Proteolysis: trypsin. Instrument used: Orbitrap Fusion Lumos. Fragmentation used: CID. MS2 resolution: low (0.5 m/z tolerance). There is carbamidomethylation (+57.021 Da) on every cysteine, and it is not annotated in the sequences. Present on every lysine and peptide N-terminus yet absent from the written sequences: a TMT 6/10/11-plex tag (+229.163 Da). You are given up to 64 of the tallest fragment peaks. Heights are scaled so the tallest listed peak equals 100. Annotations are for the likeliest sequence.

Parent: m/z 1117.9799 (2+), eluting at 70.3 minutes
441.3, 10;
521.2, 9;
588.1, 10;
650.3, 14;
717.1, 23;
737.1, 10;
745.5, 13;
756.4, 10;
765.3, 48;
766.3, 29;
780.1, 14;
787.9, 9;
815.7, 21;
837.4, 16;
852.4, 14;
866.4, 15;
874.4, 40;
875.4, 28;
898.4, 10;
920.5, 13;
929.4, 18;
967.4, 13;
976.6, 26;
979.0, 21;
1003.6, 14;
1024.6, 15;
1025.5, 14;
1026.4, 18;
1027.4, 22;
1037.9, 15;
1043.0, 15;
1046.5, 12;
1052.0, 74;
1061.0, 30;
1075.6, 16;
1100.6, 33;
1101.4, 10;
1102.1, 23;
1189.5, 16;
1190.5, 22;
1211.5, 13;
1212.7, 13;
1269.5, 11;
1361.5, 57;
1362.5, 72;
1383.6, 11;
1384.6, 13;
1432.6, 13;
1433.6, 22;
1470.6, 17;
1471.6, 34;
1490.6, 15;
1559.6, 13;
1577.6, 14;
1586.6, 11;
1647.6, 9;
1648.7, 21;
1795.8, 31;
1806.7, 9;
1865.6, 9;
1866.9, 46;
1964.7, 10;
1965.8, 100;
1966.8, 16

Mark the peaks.
441.3,y4
521.2,b2
588.1,y5
650.3,b3
765.3,b4
766.3,b4 isotope
866.4,b5
874.4,y9
875.4,y9 isotope
1026.4,b6
1046.5,y11
1189.5,b7
1361.5,b9
1432.6,b10
1470.6,y14
1471.6,b11-H2O
1559.6,b12-NH3
1647.6,b13
1865.6,b15
1964.7,b16

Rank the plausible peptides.
YQEDTCYGDAGSAFAVHD
Confidence in the match: 99%

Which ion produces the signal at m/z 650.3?
The peak at m/z 650.3 is the ion b3, which here means the first 3 residues (YQE), charge 1+.

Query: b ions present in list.
b2, b3, b4, b5, b6, b7, b9, b10, b13, b15 and b16.